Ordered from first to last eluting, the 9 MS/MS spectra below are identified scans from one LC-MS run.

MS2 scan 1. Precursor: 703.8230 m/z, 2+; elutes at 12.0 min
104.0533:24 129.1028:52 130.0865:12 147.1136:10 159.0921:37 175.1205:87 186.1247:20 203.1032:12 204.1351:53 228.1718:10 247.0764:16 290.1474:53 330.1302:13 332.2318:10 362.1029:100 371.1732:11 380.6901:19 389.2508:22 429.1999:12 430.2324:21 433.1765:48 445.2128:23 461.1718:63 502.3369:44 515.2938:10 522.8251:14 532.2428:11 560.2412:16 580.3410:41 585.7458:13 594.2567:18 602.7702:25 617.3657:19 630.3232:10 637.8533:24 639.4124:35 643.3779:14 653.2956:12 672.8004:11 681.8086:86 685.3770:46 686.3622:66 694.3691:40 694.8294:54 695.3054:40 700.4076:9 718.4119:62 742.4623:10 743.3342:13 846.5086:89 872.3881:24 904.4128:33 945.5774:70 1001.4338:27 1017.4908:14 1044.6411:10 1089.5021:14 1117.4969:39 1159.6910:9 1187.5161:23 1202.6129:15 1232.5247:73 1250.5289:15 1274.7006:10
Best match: TTWEENAREDR
How sure: high
Neutral mass: 1405.631 Da
Assigned peaks:
104.0533 24 ?
129.1028 52 ?
130.0865 12 ?
147.1136 10 ?
159.0921 37 immonium W
175.1205 87 y1
186.1247 20 ?
203.1032 12 b2
204.1351 53 ?
228.1718 10 ?
247.0764 16 ?
290.1474 53 y2
330.1302 13 ?
332.2318 10 ?
362.1029 100 ?
371.1732 11 b3-18
380.6901 19 y6^2+
389.2508 22 ?
429.1999 12 ?
430.2324 21 ?
433.1765 48 ?
445.2128 23 y7^2+
461.1718 63 ?
502.3369 44 ?
515.2938 10 ?
522.8251 14 ?
532.2428 11 ?
560.2412 16 ?
580.3410 41 ?
585.7458 13 ?
594.2567 18 y9-17^2+
602.7702 25 y9^2+
617.3657 19 ?
630.3232 10 ?
637.8533 24 ?
639.4124 35 ?
643.3779 14 ?
653.2956 12 y10^2+
672.8004 11 ?
681.8086 86 ?
685.3770 46 ?
686.3622 66 ?
694.3691 40 ?
694.8294 54 ?
695.3054 40 parent-17^2+
700.4076 9 ?
718.4119 62 ?
742.4623 10 ?
743.3342 13 ?
846.5086 89 ?
872.3881 24 y7-17
904.4128 33 ?
945.5774 70 ?
1001.4338 27 y8-17
1017.4908 14 ?
1044.6411 10 ?
1089.5021 14 a9
1117.4969 39 b9
1159.6910 9 ?
1187.5161 23 y9-17
1202.6129 15 ?
1232.5247 73 b10
1250.5289 15 ?
1274.7006 10 ?
Probably mixed in: MDDVVKTDIGKGK, charge 2, m/z 703.37; its peaks: y1 147.1136, y2 204.1351, b2 247.0764, y3 332.2318, b3 362.1029, y4 389.2508, b4 461.1718, y5 502.3369, b5 560.2412, y6 617.3657, y7 718.4119, y8 846.5086, b8 904.4128, y9 945.5774, b9 1017.4908, y10 1044.6411, b11 1202.6129, y12 1274.7006

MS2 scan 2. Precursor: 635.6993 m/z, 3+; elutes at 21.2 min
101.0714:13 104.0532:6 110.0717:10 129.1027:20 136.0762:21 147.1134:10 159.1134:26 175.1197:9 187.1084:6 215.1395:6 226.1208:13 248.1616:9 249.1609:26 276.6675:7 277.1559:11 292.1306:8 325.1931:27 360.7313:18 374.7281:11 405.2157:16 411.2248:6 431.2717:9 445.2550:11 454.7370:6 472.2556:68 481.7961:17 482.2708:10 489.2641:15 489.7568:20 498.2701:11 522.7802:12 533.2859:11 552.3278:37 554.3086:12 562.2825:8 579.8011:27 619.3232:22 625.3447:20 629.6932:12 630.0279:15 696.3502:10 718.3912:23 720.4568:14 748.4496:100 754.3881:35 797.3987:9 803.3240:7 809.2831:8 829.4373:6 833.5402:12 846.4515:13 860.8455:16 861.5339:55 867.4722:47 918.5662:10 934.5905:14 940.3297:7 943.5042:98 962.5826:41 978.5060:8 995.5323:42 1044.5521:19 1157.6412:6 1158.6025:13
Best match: RPQLGPVLTPQVHAYTK
How sure: high
Neutral mass: 1904.076 Da
Assigned peaks:
101.0714 13 immonium Q
104.0532 6 ?
110.0717 10 immonium H
129.1027 20 y1-18
136.0762 21 immonium Y
147.1134 10 y1
159.1134 26 ?
175.1197 9 ?
187.1084 6 ?
215.1395 6 internal LT
226.1208 13 internal PQ
248.1616 9 y2
249.1609 26 ?
276.6675 7 b5^2+
277.1559 11 ?
292.1306 8 ?
325.1931 27 b6^2+
360.7313 18 ?
374.7281 11 b7^2+
405.2157 16 ?
411.2248 6 y3
431.2717 9 b8^2+
445.2550 11 ?
454.7370 6 ?
472.2556 68 y8^2+
481.7961 17 b9^2+
482.2708 10 ?
489.2641 15 ?
489.7568 20 ?
498.2701 11 ?
522.7802 12 y9^2+
533.2859 11 internal PQVHA
552.3278 37 b5
554.3086 12 ?
562.2825 8 ?
579.8011 27 ?
619.3232 22 y5
625.3447 20 ?
629.6932 12 parent-18^3+
630.0279 15 parent-17^3+
696.3502 10 internal PQVHAY
718.3912 23 y6
720.4568 14 a7
748.4496 100 b7
754.3881 35 ?
797.3987 9 ?
803.3240 7 ?
809.2831 8 ?
829.4373 6 ?
833.5402 12 a8
846.4515 13 y7
860.8455 16 ?
861.5339 55 b8
867.4722 47 ?
918.5662 10 ?
934.5905 14 a9
940.3297 7 ?
943.5042 98 y8
962.5826 41 b9
978.5060 8 ?
995.5323 42 ?
1044.5521 19 y9
1157.6412 6 y10
1158.6025 13 ?
Probably mixed in: IYQLEAHLER, charge 2, m/z 636.34; its peaks: y1 175.1197, b2 277.1559, b3 405.2157, y4 554.3086, y5 625.3447, y6 754.3881, y7 867.4722, y8 995.5323, y9 1158.6025

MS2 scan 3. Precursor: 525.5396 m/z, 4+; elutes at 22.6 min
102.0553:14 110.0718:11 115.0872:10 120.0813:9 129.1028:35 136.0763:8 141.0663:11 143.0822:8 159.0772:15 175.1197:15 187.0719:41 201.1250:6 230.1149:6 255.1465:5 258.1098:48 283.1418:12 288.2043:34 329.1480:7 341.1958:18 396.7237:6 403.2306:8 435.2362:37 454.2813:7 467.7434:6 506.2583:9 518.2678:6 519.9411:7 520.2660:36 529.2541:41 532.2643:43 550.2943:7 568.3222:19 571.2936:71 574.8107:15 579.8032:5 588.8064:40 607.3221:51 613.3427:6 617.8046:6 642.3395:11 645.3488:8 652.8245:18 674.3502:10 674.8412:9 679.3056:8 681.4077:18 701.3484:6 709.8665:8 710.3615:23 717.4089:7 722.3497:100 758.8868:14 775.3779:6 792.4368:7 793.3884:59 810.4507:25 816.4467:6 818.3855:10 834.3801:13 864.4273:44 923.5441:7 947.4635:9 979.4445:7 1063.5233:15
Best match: TKQGRYEAEIIELNIHGK
How sure: fairly high
Neutral mass: 2098.129 Da
Assigned peaks:
102.0553 14 immonium E
110.0718 11 immonium H
115.0872 10 ?
120.0813 9 ?
129.1028 35 y1-18
136.0763 8 immonium Y
141.0663 11 ?
143.0822 8 ?
159.0772 15 ?
175.1197 15 ?
187.0719 41 ?
201.1250 6 ?
230.1149 6 ?
255.1465 5 ?
258.1098 48 ?
283.1418 12 ?
288.2043 34 ?
329.1480 7 ?
341.1958 18 y3
396.7237 6 y7-18^2+
403.2306 8 ?
435.2362 37 ?
454.2813 7 y4
467.7434 6 b8^2+
506.2583 9 ?
518.2678 6 ?
519.9411 7 ?
520.2660 36 ?
529.2541 41 ?
532.2643 43 b9^2+
550.2943 7 ?
568.3222 19 y5
571.2936 71 ?
574.8107 15 ?
579.8032 5 b10-18^2+
588.8064 40 b10^2+
607.3221 51 ?
613.3427 6 ?
617.8046 6 ?
642.3395 11 ?
645.3488 8 b11^2+
652.8245 18 ?
674.3502 10 ?
674.8412 9 ?
679.3056 8 ?
681.4077 18 y6
701.3484 6 ?
709.8665 8 b12^2+
710.3615 23 ?
717.4089 7 ?
722.3497 100 ?
758.8868 14 ?
775.3779 6 ?
792.4368 7 y7-18
793.3884 59 ?
810.4507 25 y7
816.4467 6 ?
818.3855 10 ?
834.3801 13 ?
864.4273 44 ?
923.5441 7 y8
947.4635 9 ?
979.4445 7 ?
1063.5233 15 b9
Probably mixed in: ADAADGFDIR, charge 2, m/z 525.75; its peaks: y1 175.1197, b2 187.0719, b3 258.1098, y2 288.2043, b4 329.1480, y3 403.2306, y5 607.3221, y6 722.3497, y7 793.3884, y8 864.4273

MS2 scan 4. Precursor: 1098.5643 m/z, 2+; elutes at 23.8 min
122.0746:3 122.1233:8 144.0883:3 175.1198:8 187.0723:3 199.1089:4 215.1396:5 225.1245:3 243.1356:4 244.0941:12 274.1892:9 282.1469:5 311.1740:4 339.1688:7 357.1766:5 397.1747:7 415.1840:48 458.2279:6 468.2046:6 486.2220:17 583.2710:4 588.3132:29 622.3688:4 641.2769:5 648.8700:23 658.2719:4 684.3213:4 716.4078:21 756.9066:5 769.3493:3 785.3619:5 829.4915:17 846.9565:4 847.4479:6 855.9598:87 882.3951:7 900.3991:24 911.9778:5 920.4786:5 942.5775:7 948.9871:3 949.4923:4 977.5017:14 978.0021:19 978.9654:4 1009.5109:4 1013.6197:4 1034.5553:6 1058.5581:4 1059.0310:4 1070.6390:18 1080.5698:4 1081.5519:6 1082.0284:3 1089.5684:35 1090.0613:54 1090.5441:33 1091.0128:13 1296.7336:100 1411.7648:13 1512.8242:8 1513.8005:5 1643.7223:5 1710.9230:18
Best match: ELGGEPTTDPEGAIIKGQEVR
How sure: high
Neutral mass: 2195.114 Da
Assigned peaks:
122.0746 3 ?
122.1233 8 ?
144.0883 3 ?
175.1198 8 y1
187.0723 3 internal GE
199.1089 4 internal PT
215.1396 5 a2
225.1245 3 b2-18
243.1356 4 b2
244.0941 12 internal GGE
274.1892 9 y2
282.1469 5 b3-18
311.1740 4 ?
339.1688 7 b4-18
357.1766 5 b4
397.1747 7 ?
415.1840 48 internal PTTD
458.2279 6 a5
468.2046 6 b5-18
486.2220 17 b5
583.2710 4 b6
588.3132 29 y5
622.3688 4 ?
641.2769 5 internal PTTDPE
648.8700 23 y12^2+
658.2719 4 ?
684.3213 4 b7
716.4078 21 y6
756.9066 5 y14^2+
769.3493 3 ?
785.3619 5 b8
829.4915 17 y7
846.9565 4 y16-18^2+
847.4479 6 y16-17^2+
855.9598 87 y16^2+
882.3951 7 b9-18
900.3991 24 b9
911.9778 5 y17-17^2+
920.4786 5 y17^2+
942.5775 7 y8
948.9871 3 y18^2+
949.4923 4 y18^2+ isotope
977.5017 14 y19^2+
978.0021 19 y19^2+ isotope
978.9654 4 ?
1009.5109 4 ?
1013.6197 4 y9
1034.5553 6 ?
1058.5581 4 ?
1059.0310 4 ?
1070.6390 18 y10
1080.5698 4 ?
1081.5519 6 ?
1082.0284 3 ?
1089.5684 35 parent-18^2+
1090.0613 54 parent-17^2+
1090.5441 33 ?
1091.0128 13 ?
1296.7336 100 y12
1411.7648 13 y13
1512.8242 8 y14
1513.8005 5 ?
1643.7223 5 ?
1710.9230 18 y16

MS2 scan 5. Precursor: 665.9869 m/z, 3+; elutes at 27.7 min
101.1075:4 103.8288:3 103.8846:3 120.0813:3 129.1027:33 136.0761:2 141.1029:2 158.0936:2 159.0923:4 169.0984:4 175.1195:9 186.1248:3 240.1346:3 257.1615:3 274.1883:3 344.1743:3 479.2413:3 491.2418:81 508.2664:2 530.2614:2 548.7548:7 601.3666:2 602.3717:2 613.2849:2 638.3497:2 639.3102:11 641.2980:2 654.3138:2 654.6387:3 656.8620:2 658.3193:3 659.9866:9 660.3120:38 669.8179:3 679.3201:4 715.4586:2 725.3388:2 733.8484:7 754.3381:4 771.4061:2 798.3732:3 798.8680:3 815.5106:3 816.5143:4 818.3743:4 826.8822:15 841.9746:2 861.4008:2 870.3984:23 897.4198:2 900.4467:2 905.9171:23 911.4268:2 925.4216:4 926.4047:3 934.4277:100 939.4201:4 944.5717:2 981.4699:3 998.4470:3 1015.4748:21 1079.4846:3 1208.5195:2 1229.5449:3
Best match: KGASGEQLEDARDMFWR
How sure: high
Neutral mass: 1994.939 Da
Assigned peaks:
101.1075 4 a1
103.8288 3 ?
103.8846 3 ?
120.0813 3 immonium F
129.1027 33 ?
136.0761 2 ?
141.1029 2 ?
158.0936 2 y1-17
159.0923 4 immonium W
169.0984 4 b2-17
175.1195 9 y1
186.1248 3 b2
240.1346 3 b3-17
257.1615 3 b3
274.1883 3 ?
344.1743 3 y2-17
479.2413 3 ?
491.2418 81 y7^2+
508.2664 2 y3
530.2614 2 b6
548.7548 7 y8^2+
601.3666 2 ?
602.3717 2 ?
613.2849 2 y9^2+
638.3497 2 ?
639.3102 11 y4
641.2980 2 b7-17
654.3138 2 ?
654.6387 3 ?
656.8620 2 ?
658.3193 3 b7
659.9866 9 parent-18^3+
660.3120 38 parent-17^3+
669.8179 3 y10^2+
679.3201 4 b13^2+
715.4586 2 ?
725.3388 2 y11-17^2+
733.8484 7 y11^2+
754.3381 4 y5
771.4061 2 b8
798.3732 3 y12^2+
798.8680 3 y12^2+ isotope
815.5106 3 ?
816.5143 4 ?
818.3743 4 b15^2+
826.8822 15 y13^2+
841.9746 2 ?
861.4008 2 y14-18^2+
870.3984 23 y14^2+
897.4198 2 ?
900.4467 2 b9
905.9171 23 y15^2+
911.4268 2 b16^2+
925.4216 4 y16-18^2+
926.4047 3 ?
934.4277 100 y16^2+
939.4201 4 ?
944.5717 2 ?
981.4699 3 y7
998.4470 3 b10-17
1015.4748 21 b10
1079.4846 3 y8-17
1208.5195 2 y9-17
1229.5449 3 ?

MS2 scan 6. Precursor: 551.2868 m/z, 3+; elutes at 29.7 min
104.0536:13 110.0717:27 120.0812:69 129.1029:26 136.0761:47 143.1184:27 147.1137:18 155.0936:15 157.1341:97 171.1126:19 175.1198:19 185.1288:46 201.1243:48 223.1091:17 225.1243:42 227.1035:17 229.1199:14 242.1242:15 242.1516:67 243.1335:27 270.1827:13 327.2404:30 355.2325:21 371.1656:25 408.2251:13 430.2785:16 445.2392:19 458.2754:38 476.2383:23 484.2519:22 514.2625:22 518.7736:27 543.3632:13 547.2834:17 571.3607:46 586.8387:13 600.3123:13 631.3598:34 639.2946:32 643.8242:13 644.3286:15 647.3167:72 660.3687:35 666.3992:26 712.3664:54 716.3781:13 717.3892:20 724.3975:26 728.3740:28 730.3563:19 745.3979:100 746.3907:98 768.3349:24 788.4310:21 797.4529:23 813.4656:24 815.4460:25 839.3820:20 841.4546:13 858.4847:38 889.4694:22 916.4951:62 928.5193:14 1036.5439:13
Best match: DLARPLFAEYAEEK
How sure: high
Neutral mass: 1650.839 Da
Assigned peaks:
104.0536 13 ?
110.0717 27 ?
120.0812 69 immonium F
129.1029 26 y1-18
136.0761 47 immonium Y
143.1184 27 ?
147.1137 18 y1
155.0936 15 ?
157.1341 97 ?
171.1126 19 ?
175.1198 19 ?
185.1288 46 ?
201.1243 48 a2
223.1091 17 ?
225.1243 42 ?
227.1035 17 ?
229.1199 14 b2
242.1242 15 ?
242.1516 67 ?
243.1335 27 ?
270.1827 13 ?
327.2404 30 ?
355.2325 21 ?
371.1656 25 ?
408.2251 13 ?
430.2785 16 ?
445.2392 19 ?
458.2754 38 ?
476.2383 23 y4
484.2519 22 ?
514.2625 22 ?
518.7736 27 ?
543.3632 13 ?
547.2834 17 ?
571.3607 46 ?
586.8387 13 ?
600.3123 13 ?
631.3598 34 ?
639.2946 32 y5
643.8242 13 ?
644.3286 15 ?
647.3167 72 ?
660.3687 35 ?
666.3992 26 b6
712.3664 54 y12^2+
716.3781 13 ?
717.3892 20 ?
724.3975 26 ?
728.3740 28 ?
730.3563 19 ?
745.3979 100 ?
746.3907 98 ?
768.3349 24 y6
788.4310 21 ?
797.4529 23 ?
813.4656 24 b7
815.4460 25 ?
839.3820 20 y7
841.4546 13 ?
858.4847 38 ?
889.4694 22 ?
916.4951 62 ?
928.5193 14 ?
1036.5439 13 ?
Probably mixed in: REDIPLLVGHFVEK, charge 3, m/z 551.31; its peaks: b4 514.2625, y6 716.3781, b6 724.3975, y7 815.4460

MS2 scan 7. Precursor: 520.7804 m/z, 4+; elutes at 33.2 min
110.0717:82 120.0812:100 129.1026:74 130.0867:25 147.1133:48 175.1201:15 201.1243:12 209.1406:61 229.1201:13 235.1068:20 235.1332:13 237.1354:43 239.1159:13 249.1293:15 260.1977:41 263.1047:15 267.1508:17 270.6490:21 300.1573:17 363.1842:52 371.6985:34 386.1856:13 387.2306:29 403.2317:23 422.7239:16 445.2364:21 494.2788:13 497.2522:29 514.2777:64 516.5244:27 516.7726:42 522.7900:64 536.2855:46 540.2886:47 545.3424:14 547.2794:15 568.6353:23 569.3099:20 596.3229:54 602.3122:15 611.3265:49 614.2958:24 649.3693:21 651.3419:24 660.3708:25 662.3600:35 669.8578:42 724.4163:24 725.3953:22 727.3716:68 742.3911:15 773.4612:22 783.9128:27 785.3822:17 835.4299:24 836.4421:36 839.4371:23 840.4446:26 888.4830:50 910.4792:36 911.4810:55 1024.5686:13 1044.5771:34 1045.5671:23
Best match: KFTHIDFFGVDLDREIK
How sure: high
Neutral mass: 2079.092 Da
Assigned peaks:
110.0717 82 immonium H
120.0812 100 immonium F
129.1026 74 y1-18
130.0867 25 y1-17
147.1133 48 y1
175.1201 15 ?
201.1243 12 internal ID-28
209.1406 61 ?
229.1201 13 internal ID
235.1068 20 internal DF-28
235.1332 13 ?
237.1354 43 ?
239.1159 13 internal TH
249.1293 15 b4-17^2+
260.1977 41 y2
263.1047 15 internal DF
267.1508 17 ?
270.6490 21 ?
300.1573 17 ?
363.1842 52 b6-17^2+
371.6985 34 b6^2+
386.1856 13 internal FTH
387.2306 29 y6^2+
403.2317 23 ?
422.7239 16 ?
445.2364 21 b7^2+
494.2788 13 y8^2+
497.2522 29 b4-17
514.2777 64 b4
516.5244 27 parent-17^4+
516.7726 42 parent-17^4+ isotope
522.7900 64 y9^2+
536.2855 46 ?
540.2886 47 ?
545.3424 14 y4
547.2794 15 b9^2+
568.6353 23 y14^3+
569.3099 20 ?
596.3229 54 y10^2+
602.3122 15 y15^3+
611.3265 49 ?
614.2958 24 ?
649.3693 21 ?
651.3419 24 y16^3+
660.3708 25 y5
662.3600 35 ?
669.8578 42 y11^2+
724.4163 24 ?
725.3953 22 ?
727.3716 68 y12^2+
742.3911 15 b6
773.4612 22 y6
783.9128 27 y13^2+
785.3822 17 ?
835.4299 24 ?
836.4421 36 ?
839.4371 23 ?
840.4446 26 ?
888.4830 50 y7
910.4792 36 ?
911.4810 55 ?
1024.5686 13 ?
1044.5771 34 y9
1045.5671 23 ?
Probably mixed in: HVADLLADLAHVER, charge 3, m/z 520.29; its peaks: y1 175.1201, b2 237.1354, y3 403.2317, b5 536.2855, y4 540.2886, y5 611.3265, b6 649.3693, y6 724.4163, b8 835.4299, y7 839.4371, y8 910.4792

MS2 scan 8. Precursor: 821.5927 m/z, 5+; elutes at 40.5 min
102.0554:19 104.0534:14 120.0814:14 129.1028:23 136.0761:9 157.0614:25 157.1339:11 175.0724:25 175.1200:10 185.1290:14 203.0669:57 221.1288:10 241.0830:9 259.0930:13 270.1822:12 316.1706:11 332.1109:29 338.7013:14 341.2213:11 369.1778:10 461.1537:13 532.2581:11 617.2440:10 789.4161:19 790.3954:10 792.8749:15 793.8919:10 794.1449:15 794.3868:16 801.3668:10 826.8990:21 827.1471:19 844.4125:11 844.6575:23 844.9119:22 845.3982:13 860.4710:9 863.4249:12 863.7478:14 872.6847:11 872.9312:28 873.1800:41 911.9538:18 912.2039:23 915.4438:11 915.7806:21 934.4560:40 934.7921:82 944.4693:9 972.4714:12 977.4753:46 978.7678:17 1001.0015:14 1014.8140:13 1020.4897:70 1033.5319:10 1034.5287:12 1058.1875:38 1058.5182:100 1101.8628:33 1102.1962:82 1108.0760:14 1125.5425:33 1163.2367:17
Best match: SDEEGVLAMLEEGGVAHRFYLTDTEESSYPDRTLMR
How sure: fairly high
Neutral mass: 4102.927 Da
Assigned peaks:
102.0554 19 immonium E
104.0534 14 immonium M
120.0814 14 immonium F
129.1028 23 ?
136.0761 9 immonium Y
157.0614 25 ?
157.1339 11 ?
175.0724 25 a2
175.1200 10 y1
185.1290 14 ?
203.0669 57 b2
221.1288 10 ?
241.0830 9 ?
259.0930 13 ?
270.1822 12 internal GVL
316.1706 11 internal LAM
332.1109 29 b3
338.7013 14 y5^2+
341.2213 11 internal GVLA
369.1778 10 ?
461.1537 13 b4
532.2581 11 internal YPDR
617.2440 10 b6
789.4161 19 ?
790.3954 10 ?
792.8749 15 y13^2+
793.8919 10 ?
794.1449 15 ?
794.3868 16 ?
801.3668 10 b8
826.8990 21 ?
827.1471 19 ?
844.4125 11 ?
844.6575 23 ?
844.9119 22 ?
845.3982 13 ?
860.4710 9 ?
863.4249 12 y21^3+
863.7478 14 ?
872.6847 11 ?
872.9312 28 ?
873.1800 41 ?
911.9538 18 ?
912.2039 23 ?
915.4438 11 y23^3+
915.7806 21 y23^3+ isotope
934.4560 40 y24^3+
934.7921 82 y24^3+ isotope
944.4693 9 ?
972.4714 12 ?
977.4753 46 y25^3+
978.7678 17 ?
1001.0015 14 ?
1014.8140 13 ?
1020.4897 70 y26^3+
1033.5319 10 y8-18
1034.5287 12 y8-17
1058.1875 38 y27^3+
1058.5182 100 y27^3+ isotope
1101.8628 33 y28^3+
1102.1962 82 y28^3+ isotope
1108.0760 14 ?
1125.5425 33 y29^3+
1163.2367 17 y30^3+

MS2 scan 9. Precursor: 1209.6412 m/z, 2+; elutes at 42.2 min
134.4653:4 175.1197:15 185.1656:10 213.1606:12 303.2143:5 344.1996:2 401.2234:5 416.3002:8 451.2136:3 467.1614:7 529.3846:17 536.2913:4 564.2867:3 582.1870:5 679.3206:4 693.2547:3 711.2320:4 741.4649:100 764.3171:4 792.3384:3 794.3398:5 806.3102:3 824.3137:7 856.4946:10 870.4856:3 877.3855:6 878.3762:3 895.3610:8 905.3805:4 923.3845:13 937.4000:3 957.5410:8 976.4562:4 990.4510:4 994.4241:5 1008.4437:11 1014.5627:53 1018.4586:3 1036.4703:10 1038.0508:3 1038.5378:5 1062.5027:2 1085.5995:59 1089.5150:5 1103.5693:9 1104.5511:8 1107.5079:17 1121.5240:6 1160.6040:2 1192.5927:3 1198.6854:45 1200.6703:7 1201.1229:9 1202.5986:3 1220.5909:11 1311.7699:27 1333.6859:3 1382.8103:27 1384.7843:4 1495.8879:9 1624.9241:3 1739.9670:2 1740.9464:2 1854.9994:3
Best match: VIMGYDDELALLAGTDPDILKR
How sure: high
Neutral mass: 2417.268 Da
Assigned peaks:
134.4653 4 ?
175.1197 15 y1
185.1656 10 a2
213.1606 12 b2
303.2143 5 y2
344.1996 2 b3
401.2234 5 b4
416.3002 8 y3
451.2136 3 ?
467.1614 7 internal MGYD
529.3846 17 y4
536.2913 4 a5
564.2867 3 b5
582.1870 5 ?
679.3206 4 b6
693.2547 3 ?
711.2320 4 ?
741.4649 100 y6
764.3171 4 ?
792.3384 3 ?
794.3398 5 b7
806.3102 3 ?
824.3137 7 ?
856.4946 10 y7
870.4856 3 y16^2+
877.3855 6 ?
878.3762 3 ?
895.3610 8 ?
905.3805 4 b8-18
923.3845 13 b8
937.4000 3 ?
957.5410 8 y8
976.4562 4 ?
990.4510 4 ?
994.4241 5 ?
1008.4437 11 ?
1014.5627 53 y9
1018.4586 3 b9-18
1036.4703 10 b9
1038.0508 3 y19^2+
1038.5378 5 ?
1062.5027 2 ?
1085.5995 59 y10
1089.5150 5 ?
1103.5693 9 y20^2+
1104.5511 8 ?
1107.5079 17 b10
1121.5240 6 ?
1160.6040 2 ?
1192.5927 3 a11
1198.6854 45 y11
1200.6703 7 ?
1201.1229 9 parent-17^2+
1202.5986 3 ?
1220.5909 11 b11
1311.7699 27 y12
1333.6859 3 b12
1382.8103 27 y13
1384.7843 4 ?
1495.8879 9 y14
1624.9241 3 y15
1739.9670 2 y16
1740.9464 2 ?
1854.9994 3 y17

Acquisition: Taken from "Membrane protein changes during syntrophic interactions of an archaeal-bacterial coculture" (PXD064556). The study covers Nitratidesulfovibrio vulgaris str. Hildenborough and Methanococcus maripaludis S2. The study examines how membrane proteins change when the methanogenic archaeon Methanococcus maripaludis grows in syntrophic coculture with the bacterium Desulfovibrio vulgaris. Monocultures of each partner and cocultures were grown anaerobically in CCMA medium to stationary phase, in 5 biological replicates each, and analysed by label-free proteomics. Sample details: material: whole cells; medium: CCMA medium, anaerobic, 37 °C; time: stationary phase. enzyme=trypsin. MS/MS on Orbitrap Exploris 480, fragmentation by HCD.